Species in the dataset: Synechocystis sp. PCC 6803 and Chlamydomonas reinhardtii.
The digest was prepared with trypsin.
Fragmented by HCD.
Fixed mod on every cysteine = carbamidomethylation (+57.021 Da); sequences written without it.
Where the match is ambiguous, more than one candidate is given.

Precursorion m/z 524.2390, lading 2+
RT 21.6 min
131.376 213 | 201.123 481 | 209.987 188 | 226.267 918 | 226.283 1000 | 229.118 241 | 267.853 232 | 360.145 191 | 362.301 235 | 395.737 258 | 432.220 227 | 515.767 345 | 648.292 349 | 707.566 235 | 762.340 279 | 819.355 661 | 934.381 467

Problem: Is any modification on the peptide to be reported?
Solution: No, nothing to report.

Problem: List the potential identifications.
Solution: IDGNTDGEAR
Probability: 99%

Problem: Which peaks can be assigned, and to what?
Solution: y4 (432.22), y6 (648.29), y7 (762.34), y8 (819.36), y9 (934.38), b2 (229.12), a2 (201.12)

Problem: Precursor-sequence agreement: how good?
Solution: The theoretical value, m/z 524.2387, yields a relative error of +0.6 ppm.